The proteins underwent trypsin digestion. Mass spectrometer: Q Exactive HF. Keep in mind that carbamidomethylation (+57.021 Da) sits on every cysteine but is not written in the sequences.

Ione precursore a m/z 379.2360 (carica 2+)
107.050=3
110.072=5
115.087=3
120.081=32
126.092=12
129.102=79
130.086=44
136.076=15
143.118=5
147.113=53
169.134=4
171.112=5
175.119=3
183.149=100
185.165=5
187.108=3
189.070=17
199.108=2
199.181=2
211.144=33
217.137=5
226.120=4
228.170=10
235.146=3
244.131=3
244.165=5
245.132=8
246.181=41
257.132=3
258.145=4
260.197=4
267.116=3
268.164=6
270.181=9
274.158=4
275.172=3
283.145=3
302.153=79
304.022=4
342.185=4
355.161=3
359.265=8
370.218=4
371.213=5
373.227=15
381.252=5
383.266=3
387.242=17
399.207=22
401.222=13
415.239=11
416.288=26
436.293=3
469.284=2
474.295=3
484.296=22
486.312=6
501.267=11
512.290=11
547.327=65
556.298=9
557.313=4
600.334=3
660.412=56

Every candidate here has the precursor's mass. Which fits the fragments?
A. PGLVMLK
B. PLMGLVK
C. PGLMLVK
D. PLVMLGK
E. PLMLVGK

Candidate B. b and y ion matches: 4 for A, 10 for B, 7 for C, 4 for D and 6 for E.

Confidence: 99%
Ion assignments:
147.11	y(1)
246.18	y(2)
359.27	y(3)
416.29	y(4)
547.33	y(5)
660.41	y(6)
211.14	b(2)
342.19	b(3)
399.21	b(4)
512.29	b(5)
129.10	y(1)-H2O
130.09	y(1)-NH3
228.17	y(2)-H2O
183.15	a(2)
371.21	a(4)
484.30	a(5)
143.12	internal GL-CO
171.11	internal GL
189.07	internal MG
217.14	internal LM-CO
245.13	internal LM
270.18	internal GLV
302.15	internal LMG
401.22	internal MGLV
415.24	internal LMGL